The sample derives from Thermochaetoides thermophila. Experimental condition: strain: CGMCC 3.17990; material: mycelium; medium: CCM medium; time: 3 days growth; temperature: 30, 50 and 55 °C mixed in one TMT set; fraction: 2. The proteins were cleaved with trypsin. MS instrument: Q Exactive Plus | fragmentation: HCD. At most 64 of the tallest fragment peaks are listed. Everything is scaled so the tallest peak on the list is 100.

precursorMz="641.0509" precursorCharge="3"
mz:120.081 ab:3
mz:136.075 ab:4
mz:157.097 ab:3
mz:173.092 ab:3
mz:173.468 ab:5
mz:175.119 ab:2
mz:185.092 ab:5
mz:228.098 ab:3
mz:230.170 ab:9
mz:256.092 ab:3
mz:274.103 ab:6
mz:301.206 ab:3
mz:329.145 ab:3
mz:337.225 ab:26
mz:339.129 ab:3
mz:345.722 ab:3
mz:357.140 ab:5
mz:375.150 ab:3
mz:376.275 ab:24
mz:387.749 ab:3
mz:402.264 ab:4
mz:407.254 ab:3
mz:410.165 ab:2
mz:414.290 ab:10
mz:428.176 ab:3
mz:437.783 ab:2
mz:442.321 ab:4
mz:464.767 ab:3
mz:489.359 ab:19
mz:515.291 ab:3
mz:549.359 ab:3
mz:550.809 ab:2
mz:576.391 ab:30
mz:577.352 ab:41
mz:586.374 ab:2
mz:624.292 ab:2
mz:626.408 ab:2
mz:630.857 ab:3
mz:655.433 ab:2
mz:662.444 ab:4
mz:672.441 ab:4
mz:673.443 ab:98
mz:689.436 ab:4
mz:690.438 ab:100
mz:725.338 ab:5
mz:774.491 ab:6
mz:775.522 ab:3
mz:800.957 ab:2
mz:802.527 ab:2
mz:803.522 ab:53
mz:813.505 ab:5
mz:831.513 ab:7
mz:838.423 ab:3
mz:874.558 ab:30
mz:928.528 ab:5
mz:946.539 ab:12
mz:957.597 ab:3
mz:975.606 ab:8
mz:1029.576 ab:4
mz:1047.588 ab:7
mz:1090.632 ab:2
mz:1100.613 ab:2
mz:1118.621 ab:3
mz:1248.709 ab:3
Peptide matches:
1. [+229.1629]-ALYLIATN[+0.9840]GTPSLK[+229.1629]	0.99
Elemental formula: C83[13C]8H151N17[15N]2O25 | Error: -1.5 ppm | From protein: non-specific serine/threonine protein kinase (CTHT_0023350, G0S4S4) | Species: Chaetomium thermophilum | Observed mass: 1920.131 Da
Peak identities:
m/z 376.275: y1
m/z 489.359: y2
m/z 576.391: y3
m/z 673.443: y4
m/z 337.225: y4++
m/z 774.491: y5
m/z 387.749: y5++
m/z 831.513: y6
m/z 946.539: y7
m/z 1047.588: y8
m/z 1118.621: y9
m/z 301.206: b1
m/z 414.290: b2
m/z 577.352: b3
m/z 690.438: b4
m/z 803.522: b5
m/z 874.558: b6
m/z 975.606: b7
m/z 1090.632: b8
m/z 1248.709: b10
m/z 655.433: y4-H2O
m/z 813.505: y6-H2O
m/z 407.254: y6-H2O++
m/z 928.528: y7-H2O
m/z 464.767: y7-H2O++
m/z 1029.576: y8-H2O
m/z 515.291: y8-H2O++
m/z 1100.613: y9-H2O
m/z 550.809: y9-H2O++
m/z 957.597: b7-H2O
m/z 549.359: a3
m/z 662.444: a4
m/z 775.522: a5
m/z 157.097: PS-CO internal
m/z 173.092: AT internal
m/z 185.092: PS internal
m/z 256.092: TN[+0.9840]G-H2O internal
m/z 274.103: TN[+0.9840]G internal
m/z 375.150: TN[+0.9840]GT internal
m/z 136.075: imm Y
m/z 230.170: cleaved tag